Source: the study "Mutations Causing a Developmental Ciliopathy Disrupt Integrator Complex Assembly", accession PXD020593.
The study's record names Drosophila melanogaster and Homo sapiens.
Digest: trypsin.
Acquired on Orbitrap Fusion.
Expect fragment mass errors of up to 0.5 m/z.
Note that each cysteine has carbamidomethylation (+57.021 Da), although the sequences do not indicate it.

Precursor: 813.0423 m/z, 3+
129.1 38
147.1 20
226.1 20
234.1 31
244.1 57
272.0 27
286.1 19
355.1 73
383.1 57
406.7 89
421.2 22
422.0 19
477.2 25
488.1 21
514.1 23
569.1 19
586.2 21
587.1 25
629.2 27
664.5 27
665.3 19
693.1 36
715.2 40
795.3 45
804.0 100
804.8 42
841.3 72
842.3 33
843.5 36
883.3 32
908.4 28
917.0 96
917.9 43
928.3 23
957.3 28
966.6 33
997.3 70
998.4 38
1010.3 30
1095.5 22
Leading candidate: DSSESVFGGNKADSQSPATQEAPK - 90%
Modifications: none; Molecular formula: C100H157N29O42; Error: +0.4 ppm; Matched intensity: 46%; Backbone bonds with an ion: 11 of 23; Observed mass: 2436.105 Da; Order taken from the database: D1-E4, G8-K11, A12-Q15, P17-A18, T19-Q20, E21-A22
Peak identities:
- 147.1: y1 +K
- 244.1: y2 +P
- 841.3: y8
- 421.2: y8++
- 928.3: y9 +S
- 665.3: y13++
- 843.5: y17++
- 917.0: y18++ +F
- 966.6: y19++ +V
- 1010.3: y20++ +S
- 883.3: b18++
- 997.3: b20++ +TQ
- 129.1: y1-H2O
- 226.1: y2-H2O
- 272.0: b3-H2O
- 488.1: b5-H2O
- 587.1: b6-H2O
- 908.4: y18-H2O++ or y18-NH3++
- 842.3: y8 13C